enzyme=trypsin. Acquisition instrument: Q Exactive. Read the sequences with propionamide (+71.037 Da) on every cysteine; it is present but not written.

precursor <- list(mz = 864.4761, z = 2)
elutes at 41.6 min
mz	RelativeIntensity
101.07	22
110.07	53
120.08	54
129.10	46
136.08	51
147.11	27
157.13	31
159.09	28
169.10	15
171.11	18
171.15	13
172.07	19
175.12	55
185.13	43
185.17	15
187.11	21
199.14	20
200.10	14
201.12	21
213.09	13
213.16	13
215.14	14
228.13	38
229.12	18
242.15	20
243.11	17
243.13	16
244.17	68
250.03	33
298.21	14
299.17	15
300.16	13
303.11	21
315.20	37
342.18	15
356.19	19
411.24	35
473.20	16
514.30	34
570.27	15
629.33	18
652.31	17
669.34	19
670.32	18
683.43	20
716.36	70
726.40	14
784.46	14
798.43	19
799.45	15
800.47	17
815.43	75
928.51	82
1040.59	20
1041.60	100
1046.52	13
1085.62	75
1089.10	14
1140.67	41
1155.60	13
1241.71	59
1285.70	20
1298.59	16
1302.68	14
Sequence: LANGMTVLLVSDAQAPK (prob. 0.99)
PTMs: none
Error: +5.1 ppm
Bond coverage: 15 of 16
Neutral mass: 1726.938 Da
Order not shown by the fragments: L1-A2
Labelled peaks: y(10) 1041.60; y(9) 928.51; y(8) 815.43; y(7) 716.36; y(2) 244.17; y(12) 1241.71; y(1)-H2O 129.10; b(2) 185.13; y(11) 1140.67; y(3) 315.20; y(5) 514.30; a(2) 157.13; y(1) 147.11; immonium Q 101.07; int. VS 187.11; int. NGM 303.11; int. TV 201.12; b(13) 1285.70; b(4) 356.19; b(7)-H2O 669.34; int. NG 172.07; y(6) 629.33; b(7)-NH3 670.32; int. ANG 243.11; int. VL-CO 185.17; b(6)-H2O 570.27; int. AP 169.10; b(3) 299.17; int. AQ 200.10; int. VL 213.16